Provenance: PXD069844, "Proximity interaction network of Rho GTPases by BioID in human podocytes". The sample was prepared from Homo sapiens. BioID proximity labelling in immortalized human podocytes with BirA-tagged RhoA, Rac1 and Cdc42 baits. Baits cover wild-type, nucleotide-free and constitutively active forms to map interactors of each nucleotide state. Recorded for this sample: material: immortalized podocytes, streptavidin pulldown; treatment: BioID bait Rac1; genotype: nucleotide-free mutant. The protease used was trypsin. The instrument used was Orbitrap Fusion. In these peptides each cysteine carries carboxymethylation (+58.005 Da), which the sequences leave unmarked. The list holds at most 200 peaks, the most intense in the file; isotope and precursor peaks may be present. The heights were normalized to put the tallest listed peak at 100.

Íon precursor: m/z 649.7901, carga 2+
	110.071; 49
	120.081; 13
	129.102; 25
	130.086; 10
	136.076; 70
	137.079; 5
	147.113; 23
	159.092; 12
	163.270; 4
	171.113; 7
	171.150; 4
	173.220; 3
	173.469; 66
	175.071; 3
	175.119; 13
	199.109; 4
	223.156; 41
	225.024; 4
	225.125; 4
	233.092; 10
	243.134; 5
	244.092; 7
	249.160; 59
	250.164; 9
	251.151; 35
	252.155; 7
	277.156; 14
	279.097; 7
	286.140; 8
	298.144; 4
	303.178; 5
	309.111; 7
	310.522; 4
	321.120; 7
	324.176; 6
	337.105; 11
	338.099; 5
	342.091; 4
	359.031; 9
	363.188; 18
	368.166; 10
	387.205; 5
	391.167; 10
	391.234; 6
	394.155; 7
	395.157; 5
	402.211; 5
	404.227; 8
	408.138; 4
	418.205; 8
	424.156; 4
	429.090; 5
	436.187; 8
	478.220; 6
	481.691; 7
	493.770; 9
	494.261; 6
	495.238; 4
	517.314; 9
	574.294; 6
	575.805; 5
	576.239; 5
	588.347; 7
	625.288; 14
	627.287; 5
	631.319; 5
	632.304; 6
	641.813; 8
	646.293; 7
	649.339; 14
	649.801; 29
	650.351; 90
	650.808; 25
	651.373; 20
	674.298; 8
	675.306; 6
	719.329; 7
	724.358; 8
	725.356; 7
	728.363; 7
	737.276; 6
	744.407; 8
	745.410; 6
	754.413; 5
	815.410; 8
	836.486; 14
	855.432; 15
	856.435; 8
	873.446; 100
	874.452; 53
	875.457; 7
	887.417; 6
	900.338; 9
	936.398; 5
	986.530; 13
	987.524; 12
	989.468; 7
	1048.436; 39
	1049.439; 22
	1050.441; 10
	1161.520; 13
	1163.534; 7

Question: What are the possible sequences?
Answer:
1. HLCYVFDSEK, 99%

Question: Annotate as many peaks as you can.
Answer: 136.076 -> imm Y, 110.071 -> imm H, 223.156 -> a2, 1048.436 -> y8, 251.151 -> b2, 129.102 -> y1-H2O, 147.113 -> y1, 1049.439 -> y8 isotope, 363.188 -> y3, 625.288 -> y5, 1161.520 -> y9, 120.081 -> imm F, 1050.441 -> y8 2nd isotope, 130.086 -> y1-NH3, 674.298 -> b5, 724.358 -> y6, 394.155 -> b3-H2O, 725.356 -> y6 isotope, 252.155 -> b2 isotope, 478.220 -> y4, 887.417 -> y7, 675.306 -> b5 isotope, 936.398 -> b7, 137.079 -> imm Y isotope, 424.156 -> internal CYV

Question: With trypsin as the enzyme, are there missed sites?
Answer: None.

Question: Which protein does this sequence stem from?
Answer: PTB domain-containing engulfment adapter protein 1 (GULP1, Q9UBP9), residues 123 to 132.

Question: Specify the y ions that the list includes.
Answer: y1, y3, y4, y5, y6, y7, y8 and y9.